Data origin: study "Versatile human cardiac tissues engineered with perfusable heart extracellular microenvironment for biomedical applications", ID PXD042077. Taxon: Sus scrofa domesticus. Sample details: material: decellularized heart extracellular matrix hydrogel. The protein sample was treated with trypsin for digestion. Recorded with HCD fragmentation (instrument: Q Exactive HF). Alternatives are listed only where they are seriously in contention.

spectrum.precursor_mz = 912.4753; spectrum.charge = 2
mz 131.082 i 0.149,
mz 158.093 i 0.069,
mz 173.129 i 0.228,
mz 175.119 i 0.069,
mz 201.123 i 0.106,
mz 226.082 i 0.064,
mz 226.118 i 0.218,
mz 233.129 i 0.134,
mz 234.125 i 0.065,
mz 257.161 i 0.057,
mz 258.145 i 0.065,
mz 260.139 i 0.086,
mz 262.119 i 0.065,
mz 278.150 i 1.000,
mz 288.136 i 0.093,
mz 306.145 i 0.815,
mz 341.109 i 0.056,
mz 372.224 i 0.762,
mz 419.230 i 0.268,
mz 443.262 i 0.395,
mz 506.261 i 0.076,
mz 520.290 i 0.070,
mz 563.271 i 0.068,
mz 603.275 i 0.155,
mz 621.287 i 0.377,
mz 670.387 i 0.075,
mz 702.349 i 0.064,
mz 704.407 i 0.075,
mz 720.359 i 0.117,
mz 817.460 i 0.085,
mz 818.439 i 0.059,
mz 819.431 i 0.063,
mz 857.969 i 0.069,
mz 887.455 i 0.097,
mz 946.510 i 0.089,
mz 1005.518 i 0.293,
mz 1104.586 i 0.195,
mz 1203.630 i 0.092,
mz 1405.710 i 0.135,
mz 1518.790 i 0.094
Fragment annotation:
  372.224 y3
  443.262 y4
  670.387 y6
  817.460 y7
  1005.518 y9
  1104.586 y10
  1405.710 y13
  1518.790 y14
  306.145 b2
  419.230 b3
  506.261 b4
  621.287 b5
  720.359 b6
  819.431 b7
  257.161 y2-H2O
  258.145 y2-NH3
  288.136 b2-H2O
  603.275 b5-H2O
  702.349 b6-H2O
  131.082 a1
  278.150 a2
  173.129 int(LS-CO)
  201.123 int(LS)
  226.118 int(PQ)
  234.125 int(FN-CO)
  262.119 int(FN)
Top hit: [+57.0215]-TFLSDVVGMFNIAPQK
Assignment confidence: 70%
Not ruled out: another sequence or form, 30%
Precursor neutral mass: 1822.936 Da